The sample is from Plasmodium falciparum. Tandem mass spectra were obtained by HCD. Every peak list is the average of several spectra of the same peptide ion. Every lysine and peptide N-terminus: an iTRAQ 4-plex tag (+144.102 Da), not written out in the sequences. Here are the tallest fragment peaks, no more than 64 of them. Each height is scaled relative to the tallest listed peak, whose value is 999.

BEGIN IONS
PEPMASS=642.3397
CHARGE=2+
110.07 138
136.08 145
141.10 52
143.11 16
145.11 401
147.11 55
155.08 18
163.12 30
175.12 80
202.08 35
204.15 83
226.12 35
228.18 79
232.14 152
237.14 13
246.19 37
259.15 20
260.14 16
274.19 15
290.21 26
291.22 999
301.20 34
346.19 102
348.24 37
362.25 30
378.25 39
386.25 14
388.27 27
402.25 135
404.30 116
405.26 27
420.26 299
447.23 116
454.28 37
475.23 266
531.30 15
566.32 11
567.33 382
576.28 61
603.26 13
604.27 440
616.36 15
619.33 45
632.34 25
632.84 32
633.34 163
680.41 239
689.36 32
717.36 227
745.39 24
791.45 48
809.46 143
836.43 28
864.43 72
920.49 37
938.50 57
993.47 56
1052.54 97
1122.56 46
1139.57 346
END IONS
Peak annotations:
291.22  y1+
420.26  y2+
567.33  y3+
680.41  y4+
809.46  y5+
938.50  y6+
1052.54  y7+
232.14  b1+
346.19  b2+
475.23  b3+
604.27  b4+
717.36  b5+
864.43  b6+
993.47  b7+
274.19  y1-NH3+
402.25  y2-H2O+
791.45  y5-H2O+
920.49  y6-H2O+
204.15  a1+
447.23  a3+
576.28  a4+
689.36  a5+
836.43  a6+
633.34  precursor-H2O++
145.11  intact tag
Ranking:
* SNEELFEK, probability 0.99
Modifications: only the fixed ones
Calculated mass: 1282.6649 Da
Bond coverage: 7 of 7
Residues the ladder does not order: none